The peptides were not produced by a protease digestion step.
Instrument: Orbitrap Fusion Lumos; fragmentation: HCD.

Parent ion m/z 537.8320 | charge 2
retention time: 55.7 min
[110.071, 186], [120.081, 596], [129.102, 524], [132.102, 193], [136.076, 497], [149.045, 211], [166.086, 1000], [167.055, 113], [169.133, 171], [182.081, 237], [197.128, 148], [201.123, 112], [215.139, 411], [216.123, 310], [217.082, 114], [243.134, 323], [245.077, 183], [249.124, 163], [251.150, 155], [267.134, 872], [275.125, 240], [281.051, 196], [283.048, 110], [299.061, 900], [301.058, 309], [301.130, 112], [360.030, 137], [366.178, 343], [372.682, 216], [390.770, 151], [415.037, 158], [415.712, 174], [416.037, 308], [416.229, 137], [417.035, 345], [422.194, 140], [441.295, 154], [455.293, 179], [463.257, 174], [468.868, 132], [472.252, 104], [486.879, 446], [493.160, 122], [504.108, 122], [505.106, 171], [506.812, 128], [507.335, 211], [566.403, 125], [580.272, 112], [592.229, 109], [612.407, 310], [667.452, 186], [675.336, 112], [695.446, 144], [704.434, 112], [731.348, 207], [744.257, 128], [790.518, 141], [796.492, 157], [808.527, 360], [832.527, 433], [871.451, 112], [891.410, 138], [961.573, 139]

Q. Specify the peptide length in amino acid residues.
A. Peptide length = 9 residues.

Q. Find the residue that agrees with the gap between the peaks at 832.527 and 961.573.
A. The gap amounts to 129.046; the matching residue is glutamate (E) at residue mass 129.043.

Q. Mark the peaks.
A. 166.09 is y1 +F, 267.13 is y2 +T, 463.26 is y4 +PV, 704.43 is y6 +KL, 832.53 is y7 +K, 961.57 is y8 +E, 243.13 is b2 +LE, 612.41 is b5 +KKL, 808.53 is b7 +PV, 455.29 is b8++ +T, 249.12 is y2-H2O, 790.52 is b7-H2O, 215.14 is a2, 120.08 is imm F

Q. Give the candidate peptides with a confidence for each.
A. LEKKLPVTF
How sure: very strong, 99%
Other candidates: none found

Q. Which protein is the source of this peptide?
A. Intersectin-1 (ITSN1, Q15811), residues 342 to 350 (other genes whose proteins hold it: 1).